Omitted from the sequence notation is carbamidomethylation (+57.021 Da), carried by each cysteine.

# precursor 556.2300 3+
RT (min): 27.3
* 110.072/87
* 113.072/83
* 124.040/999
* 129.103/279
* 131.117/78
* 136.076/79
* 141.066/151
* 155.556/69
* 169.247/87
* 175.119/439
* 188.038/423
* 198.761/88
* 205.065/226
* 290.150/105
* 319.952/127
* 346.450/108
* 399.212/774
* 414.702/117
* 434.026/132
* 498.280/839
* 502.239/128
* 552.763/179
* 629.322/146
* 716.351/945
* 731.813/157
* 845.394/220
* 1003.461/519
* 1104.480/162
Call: GM(+15.99)DNETGTESMVSHR [0.99]
Calculated mass: 1665.6723 Da
Mass error: -2.5 ppm
Observed mass: 1665.668 Da
Order not fixed by the main ion series: G1-M2, D3-E5, G7-T8, S13-H14
Peak identities: 110.07 = H immonium, 141.07 = b2-CH4SO, 175.12 = y1, 205.07 = b2, 399.21 = y3, 498.28 = y4, 502.24 = y9++, 552.76 = y10++, 629.32 = y5, 716.35 = y6, 731.81 = y13++, 845.39 = y7, 1003.46 = y9

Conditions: The sample is from Homo sapiens. Ion dissociation was performed by HCD.